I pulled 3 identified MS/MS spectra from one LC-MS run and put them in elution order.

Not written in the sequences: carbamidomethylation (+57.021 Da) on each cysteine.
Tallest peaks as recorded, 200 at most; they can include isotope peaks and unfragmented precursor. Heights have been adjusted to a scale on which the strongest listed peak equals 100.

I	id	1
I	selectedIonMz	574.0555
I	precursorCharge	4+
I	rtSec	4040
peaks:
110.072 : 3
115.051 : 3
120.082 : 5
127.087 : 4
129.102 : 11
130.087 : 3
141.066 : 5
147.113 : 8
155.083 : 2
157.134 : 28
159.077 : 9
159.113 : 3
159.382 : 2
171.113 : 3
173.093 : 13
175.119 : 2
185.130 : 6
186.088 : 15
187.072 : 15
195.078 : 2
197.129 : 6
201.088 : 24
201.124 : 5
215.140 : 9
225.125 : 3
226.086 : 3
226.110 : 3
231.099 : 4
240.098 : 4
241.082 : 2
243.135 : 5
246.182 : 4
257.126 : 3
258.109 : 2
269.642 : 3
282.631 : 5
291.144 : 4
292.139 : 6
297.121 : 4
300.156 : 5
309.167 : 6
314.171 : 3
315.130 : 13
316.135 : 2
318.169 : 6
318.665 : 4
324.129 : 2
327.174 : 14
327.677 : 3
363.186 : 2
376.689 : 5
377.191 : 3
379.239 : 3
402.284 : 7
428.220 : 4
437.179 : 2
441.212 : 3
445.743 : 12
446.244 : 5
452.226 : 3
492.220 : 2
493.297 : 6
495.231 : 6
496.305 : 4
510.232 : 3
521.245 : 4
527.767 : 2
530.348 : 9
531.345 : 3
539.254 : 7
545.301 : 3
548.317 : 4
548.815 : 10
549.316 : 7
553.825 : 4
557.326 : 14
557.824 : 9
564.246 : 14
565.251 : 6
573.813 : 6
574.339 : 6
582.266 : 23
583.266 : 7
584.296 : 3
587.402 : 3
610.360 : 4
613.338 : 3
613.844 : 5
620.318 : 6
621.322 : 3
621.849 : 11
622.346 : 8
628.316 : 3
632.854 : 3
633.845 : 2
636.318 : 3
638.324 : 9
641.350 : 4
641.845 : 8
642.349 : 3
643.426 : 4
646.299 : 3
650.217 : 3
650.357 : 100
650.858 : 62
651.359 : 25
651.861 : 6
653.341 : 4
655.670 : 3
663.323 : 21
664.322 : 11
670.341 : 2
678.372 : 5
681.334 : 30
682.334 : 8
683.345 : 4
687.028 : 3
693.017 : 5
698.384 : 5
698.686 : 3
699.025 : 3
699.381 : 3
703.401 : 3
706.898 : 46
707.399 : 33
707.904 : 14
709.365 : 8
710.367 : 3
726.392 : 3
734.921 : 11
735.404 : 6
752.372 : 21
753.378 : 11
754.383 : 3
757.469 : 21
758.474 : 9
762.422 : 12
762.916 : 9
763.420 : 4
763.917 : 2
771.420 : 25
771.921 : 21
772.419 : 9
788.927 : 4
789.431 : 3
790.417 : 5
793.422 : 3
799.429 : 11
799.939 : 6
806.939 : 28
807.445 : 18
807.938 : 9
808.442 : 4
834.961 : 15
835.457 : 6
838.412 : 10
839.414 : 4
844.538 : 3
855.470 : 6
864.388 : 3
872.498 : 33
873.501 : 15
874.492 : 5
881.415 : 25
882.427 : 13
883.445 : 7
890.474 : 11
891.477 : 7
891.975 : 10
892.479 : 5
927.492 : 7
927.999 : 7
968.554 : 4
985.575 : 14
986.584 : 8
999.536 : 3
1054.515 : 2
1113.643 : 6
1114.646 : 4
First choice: K[Carbamyl]HADSVAELGEQIDNLQRVK
Estimated confidence: 90%
Error: +4.6 ppm
Share of listed intensity explained: 66%
Fragment matches:
- H immonium, 110.072
- y1-H2O, 129.102
- y1-NH3, 130.087
- y1, 147.113
- internal-AD-CO, 159.077
- internal-VA, 171.113
- internal-AE-CO, 173.093
- internal-AD, 187.072
- internal-AE, 201.088
- internal-EL-CO, 215.140
- internal-EL-H2O, 225.125
- internal-EQ-H2O, 240.098
- internal-EL, 243.135
- y2, 246.182
- internal-EQ, 258.109
- b5-H2O(2+), 282.631
- b2-NH3, 292.139
- internal-GEQ-H2O, 297.121
- internal-VAE, 300.156
- b2, 309.167
- internal-AEL, 314.171
- internal-GEQ, 315.130
- internal-GEQ+i, 316.135
- internal-HAD, 324.129
- b7(2+), 376.689
- b7(2+)+i, 377.191
- y6(2+), 379.239
- y3, 402.284
- b8(2+), 441.212
- y8(2+), 493.297
- b4, 495.231
- y4, 530.348
- y9-H2O(2+), 548.317
- y9-NH3(2+), 548.815
- y9-NH3(2+)+i, 549.316
- y9(2+), 557.326
- y9(2+)+i, 557.824
- b5, 582.266
- b5+i, 583.266
- y10-NH3(2+), 613.338
- y10(2+), 621.849
- y10(2+)+i, 622.346
- y11-H2O(2+), 641.350
- y11-NH3(2+), 641.845
- y11-NH3(2+)+i, 642.349
- y5, 643.426
- b12-NH3(2+), 646.299
- y11(2+), 650.357
- y11(2+)+i, 650.858
- y11(2+)+2i, 651.359
- y11(2+)+3i, 651.861
- a6, 653.341
- b6-H2O, 663.323
- b6-H2O+i, 664.322
- b6, 681.334
- b6+i, 682.334
- y12-NH3(2+), 698.384
- y12(2+), 706.898
- y12(2+)+i, 707.399
- y12(2+)+2i, 707.904
- b7, 752.372
- b7+i, 753.378
- b7+2i, 754.383
- y6, 757.469
- y6+i, 758.474
- y13-H2O(2+), 762.422
- y13(2+), 771.420
- y13(2+)+i, 771.921
- y13(2+)+2i, 772.419
- y14(2+), 806.939
- y14(2+)+i, 807.445
- y7-NH3, 855.470
- b8-NH3, 864.388
- y7, 872.498
- y7+i, 873.501
- b8, 881.415
- y8-NH3, 968.554
- y8, 985.575
- y8+i, 986.584
- y9, 1113.643
- y9+i, 1114.646

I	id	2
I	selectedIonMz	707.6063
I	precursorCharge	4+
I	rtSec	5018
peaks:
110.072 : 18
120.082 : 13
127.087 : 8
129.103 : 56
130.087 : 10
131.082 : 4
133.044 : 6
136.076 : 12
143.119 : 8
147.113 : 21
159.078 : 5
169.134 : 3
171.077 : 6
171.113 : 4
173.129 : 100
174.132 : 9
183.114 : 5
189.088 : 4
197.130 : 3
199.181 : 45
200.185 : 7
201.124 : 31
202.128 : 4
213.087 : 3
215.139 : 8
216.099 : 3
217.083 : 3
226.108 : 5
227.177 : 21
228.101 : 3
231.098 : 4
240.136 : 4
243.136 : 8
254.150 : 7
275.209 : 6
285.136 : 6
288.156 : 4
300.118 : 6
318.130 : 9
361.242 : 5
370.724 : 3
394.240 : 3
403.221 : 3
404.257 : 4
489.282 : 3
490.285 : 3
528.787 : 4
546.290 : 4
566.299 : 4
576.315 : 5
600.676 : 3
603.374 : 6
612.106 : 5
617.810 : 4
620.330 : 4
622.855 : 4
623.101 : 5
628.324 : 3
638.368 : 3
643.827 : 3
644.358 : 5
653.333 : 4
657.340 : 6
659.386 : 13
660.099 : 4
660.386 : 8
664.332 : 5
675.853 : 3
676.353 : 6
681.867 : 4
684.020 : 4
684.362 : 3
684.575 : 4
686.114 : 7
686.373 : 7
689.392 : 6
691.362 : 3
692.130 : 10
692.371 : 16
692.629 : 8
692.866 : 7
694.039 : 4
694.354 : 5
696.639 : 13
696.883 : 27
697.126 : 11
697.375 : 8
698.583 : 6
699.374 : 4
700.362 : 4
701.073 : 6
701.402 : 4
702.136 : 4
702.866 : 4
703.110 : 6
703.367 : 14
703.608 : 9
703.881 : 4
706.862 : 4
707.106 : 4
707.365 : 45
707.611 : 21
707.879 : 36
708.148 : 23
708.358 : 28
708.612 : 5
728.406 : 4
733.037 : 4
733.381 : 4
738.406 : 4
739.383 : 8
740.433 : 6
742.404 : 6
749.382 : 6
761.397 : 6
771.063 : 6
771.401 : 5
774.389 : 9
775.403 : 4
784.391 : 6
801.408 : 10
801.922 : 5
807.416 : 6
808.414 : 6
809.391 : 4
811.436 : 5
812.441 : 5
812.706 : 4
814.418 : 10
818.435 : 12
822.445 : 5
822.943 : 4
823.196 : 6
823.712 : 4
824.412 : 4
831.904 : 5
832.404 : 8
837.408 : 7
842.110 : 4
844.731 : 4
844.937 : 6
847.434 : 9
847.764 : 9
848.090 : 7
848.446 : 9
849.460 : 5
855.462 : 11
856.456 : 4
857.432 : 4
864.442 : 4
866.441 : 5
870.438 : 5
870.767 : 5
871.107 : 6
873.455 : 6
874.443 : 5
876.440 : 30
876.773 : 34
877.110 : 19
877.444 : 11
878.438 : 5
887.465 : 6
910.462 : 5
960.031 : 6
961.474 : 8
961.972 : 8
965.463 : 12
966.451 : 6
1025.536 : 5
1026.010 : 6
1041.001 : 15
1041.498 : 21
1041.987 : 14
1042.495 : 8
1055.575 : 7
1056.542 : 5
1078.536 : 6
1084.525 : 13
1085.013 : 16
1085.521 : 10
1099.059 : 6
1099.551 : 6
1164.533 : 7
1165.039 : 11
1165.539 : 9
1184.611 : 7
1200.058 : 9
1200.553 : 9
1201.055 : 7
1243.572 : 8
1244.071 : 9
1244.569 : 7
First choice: SLSTELFKMKN[Deamidated]AYEESLDHLETLK
Estimated confidence: 98%
Error: -1.3 ppm
Share of listed intensity explained: 35%
Fragment matches:
- H immonium, 110.072
- F immonium, 120.082
- y1-H2O, 129.103
- y1-NH3, 130.087
- Y immonium, 136.076
- y1, 147.113
- a2, 173.129
- a2+i, 174.132
- b2-H2O, 183.114
- b2, 201.124
- b2+i, 202.128
- b3, 288.156
- internal-STE-H2O, 300.118
- internal-STE, 318.130
- y3, 361.242
- y6(2+), 370.724
- y4, 490.285
- y5, 603.374
- y11(2+), 657.340
- b12(2+), 676.353
- y17(3+), 684.020
- parent-H2O(4+), 703.110
- parent-NH3(4+), 703.367
- parent(4+), 707.611
- y18(3+), 733.037
- y6, 740.433
- b13-NH3(2+), 749.382
- y13(2+), 774.389
- y14(2+), 831.904
- y14(2+)+i, 832.404
- y21(3+), 847.434
- y21(3+)+i, 847.764
- y21(3+)+2i, 848.090
- y7, 855.462
- y22(3+), 876.440
- y22(3+)+i, 876.773
- y22(3+)+2i, 877.110
- y22(3+)+3i, 877.444
- y16(2+), 961.474
- y16(2+)+i, 961.972
- y17(2+), 1025.536
- y9, 1055.575
- y18(2+), 1099.059
- y18(2+)+i, 1099.551
- y10, 1184.611

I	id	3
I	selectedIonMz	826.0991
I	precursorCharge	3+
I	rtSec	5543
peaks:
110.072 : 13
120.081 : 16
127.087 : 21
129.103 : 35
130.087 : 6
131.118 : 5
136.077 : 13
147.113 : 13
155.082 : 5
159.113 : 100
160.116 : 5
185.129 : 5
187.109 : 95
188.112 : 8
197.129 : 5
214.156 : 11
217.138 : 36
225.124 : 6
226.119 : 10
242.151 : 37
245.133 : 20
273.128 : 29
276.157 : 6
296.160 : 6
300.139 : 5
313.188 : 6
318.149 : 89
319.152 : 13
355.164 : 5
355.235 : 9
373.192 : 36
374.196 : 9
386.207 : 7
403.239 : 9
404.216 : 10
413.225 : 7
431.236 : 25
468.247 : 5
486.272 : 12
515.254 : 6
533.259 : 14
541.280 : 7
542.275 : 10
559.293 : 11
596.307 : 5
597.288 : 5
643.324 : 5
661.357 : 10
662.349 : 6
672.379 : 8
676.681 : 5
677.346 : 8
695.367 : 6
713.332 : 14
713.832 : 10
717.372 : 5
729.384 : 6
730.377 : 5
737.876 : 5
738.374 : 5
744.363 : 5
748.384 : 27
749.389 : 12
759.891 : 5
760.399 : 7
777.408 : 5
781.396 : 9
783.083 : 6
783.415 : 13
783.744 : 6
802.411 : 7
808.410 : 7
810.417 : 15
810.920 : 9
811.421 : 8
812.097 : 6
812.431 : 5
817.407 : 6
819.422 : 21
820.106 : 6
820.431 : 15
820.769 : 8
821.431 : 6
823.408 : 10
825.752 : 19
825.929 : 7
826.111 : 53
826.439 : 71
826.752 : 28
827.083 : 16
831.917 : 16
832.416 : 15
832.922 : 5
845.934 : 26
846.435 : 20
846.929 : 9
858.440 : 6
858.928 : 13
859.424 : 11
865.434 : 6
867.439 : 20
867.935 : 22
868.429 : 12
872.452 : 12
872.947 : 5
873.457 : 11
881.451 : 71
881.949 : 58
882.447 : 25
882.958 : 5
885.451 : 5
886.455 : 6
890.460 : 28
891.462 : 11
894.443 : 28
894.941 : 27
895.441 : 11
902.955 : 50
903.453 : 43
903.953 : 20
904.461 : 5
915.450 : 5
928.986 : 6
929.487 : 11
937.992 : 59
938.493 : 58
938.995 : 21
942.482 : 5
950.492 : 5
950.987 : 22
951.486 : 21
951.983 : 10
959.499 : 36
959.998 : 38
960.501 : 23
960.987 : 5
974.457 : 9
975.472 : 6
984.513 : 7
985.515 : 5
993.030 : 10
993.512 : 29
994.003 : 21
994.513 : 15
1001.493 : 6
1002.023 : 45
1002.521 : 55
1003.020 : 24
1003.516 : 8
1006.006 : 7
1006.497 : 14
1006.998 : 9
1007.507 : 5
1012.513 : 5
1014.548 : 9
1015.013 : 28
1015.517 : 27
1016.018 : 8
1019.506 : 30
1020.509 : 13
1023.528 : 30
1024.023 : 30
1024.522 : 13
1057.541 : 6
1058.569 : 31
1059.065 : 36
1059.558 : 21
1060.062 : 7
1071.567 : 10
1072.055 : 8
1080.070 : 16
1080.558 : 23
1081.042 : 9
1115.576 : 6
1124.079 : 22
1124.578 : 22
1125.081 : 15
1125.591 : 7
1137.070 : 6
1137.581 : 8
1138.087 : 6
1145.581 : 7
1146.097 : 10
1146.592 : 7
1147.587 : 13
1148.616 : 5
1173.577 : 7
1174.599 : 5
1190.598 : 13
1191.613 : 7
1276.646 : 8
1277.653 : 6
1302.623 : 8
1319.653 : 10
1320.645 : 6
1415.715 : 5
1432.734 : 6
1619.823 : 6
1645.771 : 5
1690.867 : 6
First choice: SVMLQIAATELEK[Carbamyl]EAASKEQEK
Estimated confidence: 90%
Error: +9.2 ppm
Share of listed intensity explained: 51%
Protein: Troponin I, fast skeletal muscle (TNNI2, A0ABM5F8N1)
Fragment matches:
- y1-H2O, 129.103
- y1-NH3, 130.087
- y1, 147.113
- a2, 159.113
- a2+i, 160.116
- internal-IA, 185.129
- b2, 187.109
- b2+i, 188.112
- internal-LQ-CO, 214.156
- internal-ML-CO, 217.138
- internal-LQ, 242.151
- internal-ML, 245.133
- y2, 276.157
- b3-H2O, 300.139
- internal-QIA, 313.188
- b3, 318.149
- b3+i, 319.152
- internal-LQI, 355.235
- internal-MLQ, 373.192
- internal-MLQ+i, 374.196
- y3-H2O, 386.207
- a4, 403.239
- y3, 404.216
- b4-H2O, 413.225
- b4, 431.236
- y4-H2O, 515.254
- y4, 533.259
- b5-H2O, 541.280
- b5, 559.293
- y5, 661.357
- b6, 672.379
- b13(2+), 729.384
- y6-H2O, 730.377
- y6, 748.384
- y6+i, 749.389
- y13(2+), 781.396
- y7, 819.422
- y7+i, 820.431
- y7+2i, 821.431
- y14-NH3(2+), 823.408
- y14(2+), 831.917
- y14(2+)+i, 832.416
- y14(2+)+2i, 832.922
- y15-H2O(2+), 858.440
- y15-NH3(2+), 858.928
- y15-NH3(2+)+i, 859.424
- y15(2+), 867.439
- y15(2+)+i, 867.935
- y15(2+)+2i, 868.429
- y8-H2O, 872.452
- y8-H2O+i, 873.457
- y8, 890.460
- y8+i, 891.462
- y16-NH3(2+), 894.443
- y16-NH3(2+)+i, 894.941
- y16-NH3(2+)+2i, 895.441
- y16(2+), 902.955
- y16(2+)+i, 903.453
- y16(2+)+2i, 903.953
- y16(2+)+3i, 904.461
- y17-H2O(2+), 950.492
- y17-NH3(2+), 950.987
- y17-NH3(2+)+i, 951.486
- y17-NH3(2+)+2i, 951.983
- y17(2+), 959.499
- y17(2+)+i, 959.998
- y17(2+)+2i, 960.501
- y9-H2O, 1001.493
- y18-NH3(2+), 1015.013
- y18-NH3(2+)+i, 1015.517
- y18-NH3(2+)+2i, 1016.018
- y9, 1019.506
- y9+i, 1020.509
- y18(2+), 1023.528
- y18(2+)+i, 1024.023
- y18(2+)+2i, 1024.522
- y19-NH3(2+), 1071.567
- y19(2+), 1080.070
- y20-NH3(2+), 1137.070
- y20-NH3(2+)+i, 1137.581
- y20-NH3(2+)+2i, 1138.087
- y20(2+), 1145.581
- y10-NH3, 1173.577
- y10, 1190.598
- y11-NH3, 1302.623
- y11, 1319.653
- y11+i, 1320.645
- y12-NH3, 1415.715
- y12, 1432.734

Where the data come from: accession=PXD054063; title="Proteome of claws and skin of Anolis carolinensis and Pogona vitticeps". The study's record names Anolis carolinensis and Pogona vitticeps. The sample: material: back skin. The proteins underwent trypsin digestion. MS instrument: Orbitrap Exploris 480 | fragmentation: HCD.